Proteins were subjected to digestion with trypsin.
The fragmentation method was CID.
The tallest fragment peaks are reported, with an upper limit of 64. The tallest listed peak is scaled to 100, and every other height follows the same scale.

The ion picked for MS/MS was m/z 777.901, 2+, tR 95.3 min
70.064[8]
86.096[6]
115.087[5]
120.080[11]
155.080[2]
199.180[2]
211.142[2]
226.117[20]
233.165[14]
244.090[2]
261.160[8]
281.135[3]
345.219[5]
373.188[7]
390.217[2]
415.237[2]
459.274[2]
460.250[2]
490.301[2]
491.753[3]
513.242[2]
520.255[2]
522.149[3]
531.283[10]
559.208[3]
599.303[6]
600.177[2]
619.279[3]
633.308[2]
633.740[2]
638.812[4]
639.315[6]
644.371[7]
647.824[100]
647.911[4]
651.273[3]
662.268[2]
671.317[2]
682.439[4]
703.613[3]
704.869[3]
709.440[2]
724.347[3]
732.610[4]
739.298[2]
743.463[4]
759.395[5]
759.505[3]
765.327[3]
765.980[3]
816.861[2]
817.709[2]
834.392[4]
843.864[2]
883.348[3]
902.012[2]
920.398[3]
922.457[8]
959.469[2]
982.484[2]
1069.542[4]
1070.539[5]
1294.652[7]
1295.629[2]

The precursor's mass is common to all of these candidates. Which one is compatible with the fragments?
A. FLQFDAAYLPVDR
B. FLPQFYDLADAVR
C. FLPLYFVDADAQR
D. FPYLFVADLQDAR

Select B (FLPQFYDLADAVR).

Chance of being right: 99%
Fragment assignments:
345.219 y(3)
460.250 y(4)
531.283 y(5)
644.371 y(6)
759.395 y(7)
922.457 y(8)
1069.542 y(9)
599.303 y(10)²⁺
1294.652 y(11)
647.824 y(11)²⁺
261.160 b(2)
638.812 y(11)-H2O²⁺
639.315 y(11)-NH3²⁺
233.165 a(2)
211.142 int(LP)
226.117 int(PQ)
373.188 int(PQF)
651.273 int(PQFYD)
70.064 P immonium
86.096 L/I immonium
120.080 F immonium
1070.539 y(9) 13C